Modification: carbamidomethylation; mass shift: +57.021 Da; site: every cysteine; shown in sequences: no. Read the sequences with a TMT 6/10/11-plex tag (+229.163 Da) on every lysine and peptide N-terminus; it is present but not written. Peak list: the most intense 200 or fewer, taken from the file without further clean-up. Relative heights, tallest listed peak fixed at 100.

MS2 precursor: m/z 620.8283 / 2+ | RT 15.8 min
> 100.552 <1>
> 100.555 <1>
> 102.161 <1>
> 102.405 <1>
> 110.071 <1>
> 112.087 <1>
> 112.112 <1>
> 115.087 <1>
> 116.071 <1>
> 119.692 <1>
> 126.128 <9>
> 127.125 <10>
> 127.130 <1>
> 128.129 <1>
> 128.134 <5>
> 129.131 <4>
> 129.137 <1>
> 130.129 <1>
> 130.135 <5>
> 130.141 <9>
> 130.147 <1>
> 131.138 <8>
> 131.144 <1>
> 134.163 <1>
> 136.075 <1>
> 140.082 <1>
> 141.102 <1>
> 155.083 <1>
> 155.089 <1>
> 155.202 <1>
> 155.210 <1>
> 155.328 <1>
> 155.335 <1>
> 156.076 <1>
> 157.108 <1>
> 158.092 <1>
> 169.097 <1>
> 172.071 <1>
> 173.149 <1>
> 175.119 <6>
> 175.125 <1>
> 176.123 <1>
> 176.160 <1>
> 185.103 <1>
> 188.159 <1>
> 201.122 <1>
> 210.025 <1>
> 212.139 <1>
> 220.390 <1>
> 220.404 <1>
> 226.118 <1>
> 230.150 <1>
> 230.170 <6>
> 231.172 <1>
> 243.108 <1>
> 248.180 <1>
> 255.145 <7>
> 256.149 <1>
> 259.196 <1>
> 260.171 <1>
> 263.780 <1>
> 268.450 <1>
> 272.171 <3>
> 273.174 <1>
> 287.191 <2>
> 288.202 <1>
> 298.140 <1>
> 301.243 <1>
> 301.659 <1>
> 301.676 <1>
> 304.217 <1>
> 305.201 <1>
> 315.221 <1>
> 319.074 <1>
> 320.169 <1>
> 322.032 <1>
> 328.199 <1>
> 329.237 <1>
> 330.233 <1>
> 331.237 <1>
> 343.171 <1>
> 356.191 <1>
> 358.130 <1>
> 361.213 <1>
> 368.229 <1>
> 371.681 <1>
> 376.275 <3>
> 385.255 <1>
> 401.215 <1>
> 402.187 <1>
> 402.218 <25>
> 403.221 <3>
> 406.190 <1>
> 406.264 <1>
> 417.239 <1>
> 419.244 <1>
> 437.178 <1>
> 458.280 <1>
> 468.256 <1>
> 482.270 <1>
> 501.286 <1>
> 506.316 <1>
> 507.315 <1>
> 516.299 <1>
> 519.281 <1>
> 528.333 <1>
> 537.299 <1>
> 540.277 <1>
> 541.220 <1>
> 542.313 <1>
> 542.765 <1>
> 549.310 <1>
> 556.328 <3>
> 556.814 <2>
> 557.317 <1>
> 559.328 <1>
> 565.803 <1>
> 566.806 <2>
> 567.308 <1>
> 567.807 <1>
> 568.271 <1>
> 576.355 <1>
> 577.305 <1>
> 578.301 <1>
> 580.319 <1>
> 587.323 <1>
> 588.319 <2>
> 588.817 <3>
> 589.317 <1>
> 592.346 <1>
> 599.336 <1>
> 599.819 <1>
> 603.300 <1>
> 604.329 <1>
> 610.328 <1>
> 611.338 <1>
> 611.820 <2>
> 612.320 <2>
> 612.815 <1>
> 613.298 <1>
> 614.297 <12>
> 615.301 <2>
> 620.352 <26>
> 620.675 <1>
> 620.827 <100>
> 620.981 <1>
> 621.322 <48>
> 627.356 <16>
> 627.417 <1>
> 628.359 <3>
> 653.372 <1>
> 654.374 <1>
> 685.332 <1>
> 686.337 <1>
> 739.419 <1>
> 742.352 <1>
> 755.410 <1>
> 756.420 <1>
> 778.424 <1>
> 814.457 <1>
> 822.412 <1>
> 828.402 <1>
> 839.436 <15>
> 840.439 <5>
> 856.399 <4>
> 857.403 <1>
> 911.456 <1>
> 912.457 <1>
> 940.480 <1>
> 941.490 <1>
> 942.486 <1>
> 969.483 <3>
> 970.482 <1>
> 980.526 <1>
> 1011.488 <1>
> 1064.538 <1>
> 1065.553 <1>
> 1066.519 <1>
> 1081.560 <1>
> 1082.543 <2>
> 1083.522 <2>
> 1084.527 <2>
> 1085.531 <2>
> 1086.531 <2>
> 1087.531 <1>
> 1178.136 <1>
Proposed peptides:
* GDPDAGNLPR, firm, 99%
Modified residues: only the fixed ones
Formula: C49[13C]4H86N15[15N]O18
Calculated mass: 1239.6411 Da
Error: +0.8 ppm
Backbone bonds with an ion: 8 of 9
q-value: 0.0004
From protein: Type I-C CRISPR-associated protein Cas7/Csd2 (cas7c, A0ABX6NI78)
Position in protein: 23-32
Measured neutral mass: 1239.642 Da
Peak labels: 620.83 = prec++, 402.22 = b2, 627.36 = y6, 839.44 = y8, 614.30 = b4, 127.13 = tag reporter, 126.13 = tag reporter, 130.14 = tag reporter, 131.14 = tag reporter, 255.15 = y2-NH3, 230.17 = tag ion, 175.12 = y1, 128.13 = tag reporter, 840.44 = y8 isotope, 130.14 = tag reporter, 129.13 = tag reporter, 856.40 = b7, 272.17 = y2, 628.36 = y6 isotope, 403.22 = b2 isotope, 969.48 = b8, 615.30 = b4 isotope, 611.82 = prec-H2O++, 287.19 = b1, 612.32 = prec-H2O++ isotope, 857.40 = b7 isotope, 742.35 = b6, 158.09 = y1-NH3, 112.09 = immonium R-NH3, 941.49 = a8, 385.26 = y3, 685.33 = b5, 970.48 = b8 isotope, 129.14 = tag reporter, 243.11 = internal-AGN, 368.23 = y3-NH3, 231.17 = tag ion isotope, 157.11 = y1-H2O, 259.20 = a1, 256.15 = y2-NH3 isotope, 482.27 = y4-NH3, 822.41 = y8-NH3, 568.27 = internal-PDAGNL, 172.07 = internal-GN, 127.13 = tag reporter, 828.40 = a7, 128.13 = tag reporter, 686.34 = b5 isotope, 176.12 = y1 isotope, 356.19 = internal-AGNL, 131.14 = tag reporter, 942.49 = a8 isotope, 610.33 = y6-NH3, 130.13 = tag reporter, 273.17 = y2 isotope, 130.15 = tag reporter

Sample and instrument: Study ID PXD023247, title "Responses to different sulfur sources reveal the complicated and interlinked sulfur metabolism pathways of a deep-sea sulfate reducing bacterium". The sample was prepared from Oceanidesulfovibrio marinus. Conditions of this sample: run type: fraction series; strain: CS1; material: cells. Protease for the digest: trypsin. Instrument used: Q Exactive Plus. Fragmentation used: HCD.